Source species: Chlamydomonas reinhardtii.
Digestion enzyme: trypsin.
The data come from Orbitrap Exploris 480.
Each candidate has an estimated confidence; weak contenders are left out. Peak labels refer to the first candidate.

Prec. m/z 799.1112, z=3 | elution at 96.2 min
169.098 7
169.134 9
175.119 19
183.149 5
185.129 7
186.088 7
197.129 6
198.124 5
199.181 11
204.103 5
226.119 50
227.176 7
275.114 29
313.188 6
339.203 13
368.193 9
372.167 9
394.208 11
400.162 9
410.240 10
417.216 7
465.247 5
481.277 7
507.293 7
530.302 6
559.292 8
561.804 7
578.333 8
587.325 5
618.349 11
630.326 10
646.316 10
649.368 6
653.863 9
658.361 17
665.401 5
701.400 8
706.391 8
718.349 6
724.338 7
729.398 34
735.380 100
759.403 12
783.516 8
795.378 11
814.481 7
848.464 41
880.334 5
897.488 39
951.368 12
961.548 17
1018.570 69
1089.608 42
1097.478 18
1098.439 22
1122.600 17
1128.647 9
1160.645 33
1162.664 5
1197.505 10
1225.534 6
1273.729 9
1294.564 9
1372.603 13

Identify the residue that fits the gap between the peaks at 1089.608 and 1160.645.
The spacing comes out at 71.037. That corresponds to alanine (A), residue mass 71.037.

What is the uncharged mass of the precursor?
2394.312 Da, from (m/z − 1.00728) × 3.

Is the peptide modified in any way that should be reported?
Yes, oxidation on M4.

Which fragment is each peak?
{"y1 +R": 175.119, "y7": 735.380, "y7++": 368.193, "y8 +I": 848.464, "y9 +I": 961.548, "y9++": 481.277, "y10 +G": 1018.570, "y11 +A": 1089.608, "y12 +A": 1160.645, "y13 +I": 1273.729, "y14++ +Q": 701.400, "b4": 417.216, "b5 +L": 530.302, "b6 +G": 587.325, "b7 +A": 658.361, "b8 +A": 729.398, "b10 +PA": 897.488, "b12 +PQ": 1122.600, "y7-NH3": 718.349, "b8-CH4SO": 665.401, "internal AP": 169.098, "internal IA": 185.129, "internal PQ-CO": 198.124, "internal II-CO": 199.181, "internal PQ": 226.119, "internal II": 227.176, "internal QIA": 313.188, "internal PQI": 339.203, "internal PAPQ": 394.208, "internal APQI": 410.240, "internal PAPQI": 507.293, "internal PAPQIA": 578.333}

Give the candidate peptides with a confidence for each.
VVAM[+15.9949]LGAAPAPQIAAGIIPATFSGR
How sure: 0.99
Alternative assignments: nothing close

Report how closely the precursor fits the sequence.
The error is +1.0 ppm, given a calculated m/z of 799.1104.

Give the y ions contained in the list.
y1, y7, y8, y9, y10, y11, y12, y13 and y14.

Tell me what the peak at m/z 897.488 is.
The ion b10 accounts for m/z 897.488: the first 10 residues (VVAMLGAAPA), charge 1+.

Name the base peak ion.
m/z 735.380 is due to y7, that is, the last 7 residues (PATFSGR), charge 1+.